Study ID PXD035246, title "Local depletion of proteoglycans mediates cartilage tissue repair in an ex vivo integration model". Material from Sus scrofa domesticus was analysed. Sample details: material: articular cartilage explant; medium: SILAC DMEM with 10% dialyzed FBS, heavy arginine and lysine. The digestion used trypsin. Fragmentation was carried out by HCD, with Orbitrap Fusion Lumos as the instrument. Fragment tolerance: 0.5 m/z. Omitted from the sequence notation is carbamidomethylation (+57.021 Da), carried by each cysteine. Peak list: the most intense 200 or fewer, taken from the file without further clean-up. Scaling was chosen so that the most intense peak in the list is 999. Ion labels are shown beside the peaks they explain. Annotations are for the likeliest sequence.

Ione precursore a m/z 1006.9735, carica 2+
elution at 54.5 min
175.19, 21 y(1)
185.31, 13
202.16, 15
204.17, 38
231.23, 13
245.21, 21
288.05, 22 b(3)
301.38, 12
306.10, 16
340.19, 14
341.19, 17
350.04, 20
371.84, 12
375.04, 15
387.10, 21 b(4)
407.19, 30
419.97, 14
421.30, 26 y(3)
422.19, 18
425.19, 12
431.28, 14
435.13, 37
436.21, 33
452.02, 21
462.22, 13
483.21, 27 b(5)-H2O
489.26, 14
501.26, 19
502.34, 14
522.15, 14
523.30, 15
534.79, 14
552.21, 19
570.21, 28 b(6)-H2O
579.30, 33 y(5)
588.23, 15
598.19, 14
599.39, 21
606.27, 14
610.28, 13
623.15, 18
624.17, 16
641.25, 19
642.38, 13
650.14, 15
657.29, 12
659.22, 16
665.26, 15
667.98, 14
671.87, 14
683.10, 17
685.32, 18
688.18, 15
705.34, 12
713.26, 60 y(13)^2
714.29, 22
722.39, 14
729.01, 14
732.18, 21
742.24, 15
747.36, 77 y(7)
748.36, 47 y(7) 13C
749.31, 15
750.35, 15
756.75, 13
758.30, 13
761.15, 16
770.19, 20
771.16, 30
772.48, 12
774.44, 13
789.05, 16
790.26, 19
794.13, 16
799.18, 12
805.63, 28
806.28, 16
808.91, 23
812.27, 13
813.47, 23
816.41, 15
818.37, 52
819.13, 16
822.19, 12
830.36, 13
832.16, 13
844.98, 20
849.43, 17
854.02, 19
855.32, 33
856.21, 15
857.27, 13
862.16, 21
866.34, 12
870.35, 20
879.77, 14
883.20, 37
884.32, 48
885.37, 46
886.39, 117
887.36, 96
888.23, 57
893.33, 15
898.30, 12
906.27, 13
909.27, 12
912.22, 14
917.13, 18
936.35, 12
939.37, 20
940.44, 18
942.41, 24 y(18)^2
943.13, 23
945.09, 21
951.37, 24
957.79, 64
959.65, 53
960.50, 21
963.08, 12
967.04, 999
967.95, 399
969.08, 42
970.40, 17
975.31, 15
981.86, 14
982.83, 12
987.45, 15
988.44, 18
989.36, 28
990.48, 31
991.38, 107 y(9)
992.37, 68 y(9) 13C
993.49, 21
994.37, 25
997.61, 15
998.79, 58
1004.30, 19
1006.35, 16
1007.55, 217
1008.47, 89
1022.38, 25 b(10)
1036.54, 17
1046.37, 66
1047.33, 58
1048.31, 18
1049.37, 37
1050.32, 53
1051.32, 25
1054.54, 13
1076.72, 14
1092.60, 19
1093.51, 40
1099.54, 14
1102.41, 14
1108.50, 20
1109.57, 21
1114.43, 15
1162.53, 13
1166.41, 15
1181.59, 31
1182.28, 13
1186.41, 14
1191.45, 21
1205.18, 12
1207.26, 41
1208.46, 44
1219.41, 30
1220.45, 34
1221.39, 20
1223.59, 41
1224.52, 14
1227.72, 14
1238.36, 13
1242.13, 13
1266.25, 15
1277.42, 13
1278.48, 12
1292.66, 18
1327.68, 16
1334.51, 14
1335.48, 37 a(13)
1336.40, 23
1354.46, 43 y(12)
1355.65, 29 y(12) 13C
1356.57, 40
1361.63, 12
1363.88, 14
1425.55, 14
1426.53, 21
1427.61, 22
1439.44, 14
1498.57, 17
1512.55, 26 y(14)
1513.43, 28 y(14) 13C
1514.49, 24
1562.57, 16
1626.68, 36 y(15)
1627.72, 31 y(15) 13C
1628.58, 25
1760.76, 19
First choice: ETGVNSAM[+15.9949]DTPFPAGTFVR
Est. probability: 0.98
Molecular formula: C87H133N23O30S
Calculated monoisotopic mass: 2011.9309 Da
Precursor error: +0.7 ppm
Matched intensity: 13%
Order not fixed by the main ion series: T2-G3, M8-T10, P11-F12, P13-A14, G15-T16, F17-V18